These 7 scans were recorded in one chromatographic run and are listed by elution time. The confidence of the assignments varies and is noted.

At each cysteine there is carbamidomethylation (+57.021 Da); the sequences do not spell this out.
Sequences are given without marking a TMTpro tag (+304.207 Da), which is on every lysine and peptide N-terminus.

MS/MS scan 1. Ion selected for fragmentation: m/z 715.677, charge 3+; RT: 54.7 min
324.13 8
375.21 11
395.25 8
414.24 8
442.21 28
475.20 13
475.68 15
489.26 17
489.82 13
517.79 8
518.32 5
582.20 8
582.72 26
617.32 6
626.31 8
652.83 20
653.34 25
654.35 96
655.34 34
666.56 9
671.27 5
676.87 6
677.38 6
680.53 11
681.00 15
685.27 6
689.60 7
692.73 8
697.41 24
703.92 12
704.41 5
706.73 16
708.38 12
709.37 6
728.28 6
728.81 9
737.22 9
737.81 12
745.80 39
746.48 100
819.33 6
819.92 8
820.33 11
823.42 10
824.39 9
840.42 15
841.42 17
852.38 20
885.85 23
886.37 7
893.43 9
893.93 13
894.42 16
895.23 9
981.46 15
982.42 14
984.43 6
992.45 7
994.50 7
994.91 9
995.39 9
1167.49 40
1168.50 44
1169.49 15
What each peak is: 375.21 y3 +VTR; 708.38 y6 +AFD; 823.42 y7 +D; 894.42 y8 +A; 981.46 y9 +S; 1167.49 y11 +GE; 745.80 y13^2 +WH; 442.21 b1 +H; 654.35 b3 +PD; 840.42 b4 +W; 489.26 b5^2 +H; 517.79 b6^2 +G; 582.20 b7^2 +E; 885.85 b13^2; 414.24 a1; 655.34 b3 isotope; 709.37 y6 isotope; 895.23 y8 isotope
Shortlist:
1) HPDWHGESADAFDVTR isolated at M+1, 99%
Mods: only the fixed ones
Calculated mass: 2143.0044 Da
Intensity explained: 39%
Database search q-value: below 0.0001

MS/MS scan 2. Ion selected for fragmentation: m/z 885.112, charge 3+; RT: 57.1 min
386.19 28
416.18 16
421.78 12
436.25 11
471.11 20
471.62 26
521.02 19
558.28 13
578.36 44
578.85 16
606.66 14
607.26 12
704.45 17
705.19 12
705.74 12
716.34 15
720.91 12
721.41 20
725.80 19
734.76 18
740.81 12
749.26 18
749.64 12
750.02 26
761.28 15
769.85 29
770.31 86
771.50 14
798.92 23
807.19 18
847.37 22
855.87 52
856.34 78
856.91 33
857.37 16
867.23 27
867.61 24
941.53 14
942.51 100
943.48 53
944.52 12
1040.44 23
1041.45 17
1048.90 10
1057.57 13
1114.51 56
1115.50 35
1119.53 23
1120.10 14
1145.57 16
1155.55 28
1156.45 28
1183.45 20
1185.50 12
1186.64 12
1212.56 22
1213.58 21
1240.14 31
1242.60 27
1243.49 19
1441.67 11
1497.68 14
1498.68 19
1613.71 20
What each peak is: 416.18 y4; 558.28 y6 +AA; 716.34 y8 +SA; 942.51 y10 +PE; 1057.57 y11 +D; 1114.51 y12 +G; 1185.50 y13 +A; 1242.60 y14 +G; 720.91 y16^2 +PT; 1497.68 y17 +G; 749.26 y17^2; 807.19 y18^2 +D; 386.19 b4^2; 521.02 b7^2 +VAV; 1155.55 b8 +D; 578.36 b8^2; 1212.56 b9 +G; 607.26 b9^2; 705.74 b11^2 +PT; 770.31 b13^2 +GA; 855.87 b15^2 +GD; 1119.53 b21^2; 941.53 b6 or y21^2; 1040.44 b7 or y11-17; 943.48 y10 isotope; 1115.50 y12 isotope; 1243.49 y14 isotope
Shortlist:
1) VHDDVAVDGPTGAGDPESAAAGAIR isolated at M+1, 99%
Mods: only the fixed ones
Calculated mass: 2651.3112 Da
Intensity explained: 51%
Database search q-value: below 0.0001

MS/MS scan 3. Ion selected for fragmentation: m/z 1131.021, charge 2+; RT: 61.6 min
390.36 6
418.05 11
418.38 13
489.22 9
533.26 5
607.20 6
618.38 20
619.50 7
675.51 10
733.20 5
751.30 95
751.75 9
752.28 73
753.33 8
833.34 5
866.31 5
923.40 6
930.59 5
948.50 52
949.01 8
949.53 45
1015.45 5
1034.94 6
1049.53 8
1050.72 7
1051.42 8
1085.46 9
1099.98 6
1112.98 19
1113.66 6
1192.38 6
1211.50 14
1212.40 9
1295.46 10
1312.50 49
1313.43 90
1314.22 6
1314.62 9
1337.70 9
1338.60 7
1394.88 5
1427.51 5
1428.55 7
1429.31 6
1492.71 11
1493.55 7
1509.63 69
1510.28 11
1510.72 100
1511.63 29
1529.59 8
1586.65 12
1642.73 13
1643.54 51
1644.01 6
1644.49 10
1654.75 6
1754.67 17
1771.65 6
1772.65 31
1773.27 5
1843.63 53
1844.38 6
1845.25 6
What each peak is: 607.20 y5; 751.30 y7 +SG; 866.31 y8 +D; 923.40 y9 +G; 1051.42 y10 +Q; 1211.50 y11 +C; 1312.50 y12 +T; 1427.51 y13 +D; 1642.73 y16 +GGT; 1771.65 y17 +E; 418.38 b1 +L; 489.22 b2 +A; 618.38 b3 +E; 675.51 b4 +G; 833.34 b6 +GT; 948.50 b7 +D; 1049.53 b8 +T; 1337.70 b10 +CQ; 1394.88 b11 +G; 1509.63 b12 +D; 533.26 y4-17; 733.20 y7-18; 1295.46 y12-17; 1754.67 y17-17; 930.59 b7-18; 1492.71 b12-17; 390.36 a1; 619.50 b3 isotope; 1212.40 y11 isotope; 1338.60 b10 isotope; 1493.55 b12-17 isotope
Shortlist:
1) LAEGGTDTCQGDSGGPMFR isolated at M+1, 98%
Mods: only the fixed ones
Calculated mass: 2259.0221 Da
Intensity explained: 43%
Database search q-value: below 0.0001

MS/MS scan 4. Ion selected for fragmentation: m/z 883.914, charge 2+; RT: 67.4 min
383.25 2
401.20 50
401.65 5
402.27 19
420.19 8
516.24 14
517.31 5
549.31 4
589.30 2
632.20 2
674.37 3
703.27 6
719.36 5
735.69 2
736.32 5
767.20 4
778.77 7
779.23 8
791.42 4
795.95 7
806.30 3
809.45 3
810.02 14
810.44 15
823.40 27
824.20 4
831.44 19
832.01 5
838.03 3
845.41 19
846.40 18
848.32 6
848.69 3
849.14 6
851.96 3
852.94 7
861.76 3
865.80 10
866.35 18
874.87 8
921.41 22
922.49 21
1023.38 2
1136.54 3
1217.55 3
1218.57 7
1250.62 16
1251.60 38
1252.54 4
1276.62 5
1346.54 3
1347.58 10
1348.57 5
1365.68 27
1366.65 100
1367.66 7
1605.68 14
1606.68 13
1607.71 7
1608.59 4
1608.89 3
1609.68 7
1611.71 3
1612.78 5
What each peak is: 401.20 y3 +PER; 516.24 y4 +D; 845.41 y7 +TLD; 1217.55 y10 +WAD; 1346.54 y11 +E; 420.19 b1 +D; 549.31 b2 +E; 806.30 b4 +WA; 921.41 b5 +D; 1250.62 b8 +TLD; 1365.68 b9 +D; 383.25 y3-18; 1347.58 b9-18; 517.31 y4 isotope; 1348.57 b9-18 isotope
Shortlist:
1) DEWADTLDDPER isolated at M+1, 99%
Mods: only the fixed ones
Calculated mass: 1764.8127 Da
Intensity explained: 28%
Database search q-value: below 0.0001

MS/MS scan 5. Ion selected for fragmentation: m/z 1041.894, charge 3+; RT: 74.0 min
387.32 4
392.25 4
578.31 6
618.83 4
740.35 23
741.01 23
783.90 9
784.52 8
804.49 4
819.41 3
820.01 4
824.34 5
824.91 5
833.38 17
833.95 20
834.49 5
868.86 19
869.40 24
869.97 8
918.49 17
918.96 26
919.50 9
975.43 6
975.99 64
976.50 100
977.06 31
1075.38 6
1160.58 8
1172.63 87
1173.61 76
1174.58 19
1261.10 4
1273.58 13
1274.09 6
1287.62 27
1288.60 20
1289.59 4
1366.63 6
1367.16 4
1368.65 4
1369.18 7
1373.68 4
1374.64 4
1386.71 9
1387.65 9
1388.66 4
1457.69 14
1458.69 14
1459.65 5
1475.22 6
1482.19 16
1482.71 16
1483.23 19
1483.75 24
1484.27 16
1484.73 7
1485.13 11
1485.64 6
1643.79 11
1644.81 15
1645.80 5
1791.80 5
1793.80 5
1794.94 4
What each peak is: 387.32 y3 +VLR; 1172.63 y11; 1287.62 y12 +D; 1386.71 y13 +V; 1457.69 y14 +A; 1643.79 y16 +SV; 1160.58 y19^2 +KQD; 1273.58 y21^2 +PE; 392.25 b1 +S; 578.31 b2 +W; 804.49 b4 +PE; 618.83 b5^2 +K; 740.35 b7^2 +QD; 783.90 b8^2 +S; 833.95 b9^2 +V; 868.86 b10^2 +A; 918.96 b11^2 +V; 976.50 b12^2 +D; 1173.61 y11 isotope; 1288.60 y12 isotope; 1387.65 y13 isotope; 1458.69 y14 isotope
Shortlist:
1) SWPEKQDSVAVDPTSGQVTDVLR isolated at M+1, 75%
2) SWPEKQDSVAVDPTSGQ[Deamidated]VTDVLR, 15%
3) SWPEKQ[Deamidated]DSVAVDPTSGQVTDVLR, 5%

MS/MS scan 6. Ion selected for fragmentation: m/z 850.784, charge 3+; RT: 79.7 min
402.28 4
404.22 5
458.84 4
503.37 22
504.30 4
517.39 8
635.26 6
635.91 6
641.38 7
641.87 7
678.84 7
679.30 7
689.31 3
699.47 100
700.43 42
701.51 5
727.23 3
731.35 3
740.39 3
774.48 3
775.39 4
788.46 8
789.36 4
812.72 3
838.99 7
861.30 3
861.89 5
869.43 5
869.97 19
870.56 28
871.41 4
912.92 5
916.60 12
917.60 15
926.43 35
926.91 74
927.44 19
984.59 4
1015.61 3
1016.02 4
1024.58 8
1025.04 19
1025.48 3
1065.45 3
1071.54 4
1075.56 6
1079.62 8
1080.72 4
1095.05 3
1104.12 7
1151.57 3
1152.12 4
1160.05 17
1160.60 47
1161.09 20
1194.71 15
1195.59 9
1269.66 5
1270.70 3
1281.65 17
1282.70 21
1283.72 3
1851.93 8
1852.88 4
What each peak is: 402.28 y4; 503.37 y5 +T; 699.47 y7 +PV; 984.59 y10 +DGL; 1071.54 y11 +S; 1269.66 y13 +PT; 678.84 y14^2 +S; 404.22 b1 +V; 517.39 b2 +I; 689.31 b4 +N[Deamidated]G; 788.46 b5 +V; 916.60 b6 +Q; 1079.62 b7 +Y; 1194.71 b8 +D; 1281.65 b9 +S; 740.39 b11^2 +PT; 869.97 b14^2 +SDG; 1851.93 b15 +L; 926.91 b15^2; 1024.58 b17^2 +PV; 1160.60 b20^2 +TGI; 917.60 b15-18^2; 1015.61 b17-18^2; 504.30 y5 isotope; 700.43 y7 isotope; 789.36 b5 isotope; 1080.72 b7 isotope; 1195.59 b8 isotope; 1270.70 y13 isotope; 1852.88 b15 isotope
Shortlist:
1) VIN[Deamidated]GVQYDSPTSDGLPVTGIGR, 95%
Mods: deamidation on N3
Calculated mass: 2549.3298 Da
Intensity explained: 62%
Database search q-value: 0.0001

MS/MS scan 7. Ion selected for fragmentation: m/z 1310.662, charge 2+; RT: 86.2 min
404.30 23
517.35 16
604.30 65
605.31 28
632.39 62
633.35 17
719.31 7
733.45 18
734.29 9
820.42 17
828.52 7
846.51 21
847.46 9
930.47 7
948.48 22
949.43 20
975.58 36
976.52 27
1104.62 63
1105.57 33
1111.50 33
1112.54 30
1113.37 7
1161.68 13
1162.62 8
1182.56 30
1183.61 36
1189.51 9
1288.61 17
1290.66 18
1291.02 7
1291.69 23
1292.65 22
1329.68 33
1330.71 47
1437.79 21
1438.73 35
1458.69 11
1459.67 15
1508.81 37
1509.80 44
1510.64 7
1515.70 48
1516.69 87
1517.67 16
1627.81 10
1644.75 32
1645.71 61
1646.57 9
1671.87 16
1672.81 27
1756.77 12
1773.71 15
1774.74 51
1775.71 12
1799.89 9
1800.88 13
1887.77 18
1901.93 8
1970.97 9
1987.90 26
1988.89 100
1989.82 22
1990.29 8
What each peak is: 604.30 y6; 719.31 y7 +D; 820.42 y8 +T; 948.48 y9 +Q; 1111.50 y10 +Y; 1182.56 y11 +A; 1329.68 y12 +F; 1458.69 y13 +E; 1515.70 y14 +G; 1644.75 y15 +E; 1773.71 y16 +E; 1987.90 y18 +TL; 404.30 b1 +V; 632.39 b3 +ID; 733.45 b4 +T; 846.51 b5 +L; 975.58 b6 +E; 1104.62 b7 +E; 1161.68 b8 +G; 1290.66 b9 +E; 1437.79 b10 +F; 1508.81 b11 +A; 1671.87 b12 +Y; 1799.89 b13 +Q; 930.47 y9-18; 1627.81 y15-17; 1756.77 y16-17; 1970.97 y18-17; 828.52 b5-18; 517.35 y5 or b2; 605.31 y6 isotope; 633.35 b3 isotope; 734.29 b4 isotope; 847.46 b5 isotope; 976.52 b6 isotope; 1105.57 b7 isotope; 1162.62 b8 isotope
Shortlist:
1) VIDTLEEGEFAYQTDSGATIR isolated at M+1, 98%
Mods: only the fixed ones
Calculated mass: 2618.3036 Da
Intensity explained: 53%
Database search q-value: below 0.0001

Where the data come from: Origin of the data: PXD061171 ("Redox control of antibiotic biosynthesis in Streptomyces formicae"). Derived from Streptomyces formicae. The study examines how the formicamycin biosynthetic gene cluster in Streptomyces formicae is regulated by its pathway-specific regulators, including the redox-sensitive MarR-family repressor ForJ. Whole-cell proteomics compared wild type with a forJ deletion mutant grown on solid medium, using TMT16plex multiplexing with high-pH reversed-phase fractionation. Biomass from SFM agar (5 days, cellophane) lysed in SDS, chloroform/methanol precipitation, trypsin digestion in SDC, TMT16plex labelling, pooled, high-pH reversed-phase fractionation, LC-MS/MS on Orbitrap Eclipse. Sample conditions: material: whole-cell biomass; medium: SFM agar; time: 5 days growth. Digestion enzyme: trypsin. The peptide ions were fragmented by CID; the mass spectrometer was Orbitrap Eclipse. The fragment scans are low resolution (about ±0.5 m/z).